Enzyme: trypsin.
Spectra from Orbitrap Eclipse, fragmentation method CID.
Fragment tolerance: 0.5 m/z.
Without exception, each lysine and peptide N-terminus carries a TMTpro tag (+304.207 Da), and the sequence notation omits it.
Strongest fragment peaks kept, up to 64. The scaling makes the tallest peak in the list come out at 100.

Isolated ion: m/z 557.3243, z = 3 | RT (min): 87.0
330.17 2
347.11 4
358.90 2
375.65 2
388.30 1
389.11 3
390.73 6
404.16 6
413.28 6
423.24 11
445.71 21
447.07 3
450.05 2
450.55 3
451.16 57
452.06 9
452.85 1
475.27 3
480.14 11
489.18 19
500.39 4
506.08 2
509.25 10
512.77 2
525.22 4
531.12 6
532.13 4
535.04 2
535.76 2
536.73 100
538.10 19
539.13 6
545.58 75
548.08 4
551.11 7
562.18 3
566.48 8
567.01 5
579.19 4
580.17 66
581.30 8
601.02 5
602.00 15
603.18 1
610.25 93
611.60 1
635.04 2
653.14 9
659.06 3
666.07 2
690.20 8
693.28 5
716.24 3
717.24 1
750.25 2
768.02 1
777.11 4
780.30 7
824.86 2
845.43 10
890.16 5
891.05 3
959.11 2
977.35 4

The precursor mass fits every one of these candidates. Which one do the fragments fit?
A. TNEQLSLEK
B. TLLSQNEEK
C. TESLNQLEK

Answer: A
The number of matched b and y ions is 10 for A, 2 for B and 7 for C.

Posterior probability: 99%
Fragment assignments: [(390.73, "y(4)++"), (445.71, "b(5)++"), (451.16, "y(1)"), (452.06, "y(1) M+1"), (480.14, "b(6)-H2O++"), (489.18, "b(6)++"), (536.73, "b(7)-H2O++"), (545.58, "b(7)++"), (562.18, "y(2)-H2O"), (580.17, "y(2)"), (581.30, "y(2) M+1"), (610.25, "b(8)++"), (693.28, "y(3)"), (780.30, "y(4)"), (977.35, "b(6)")]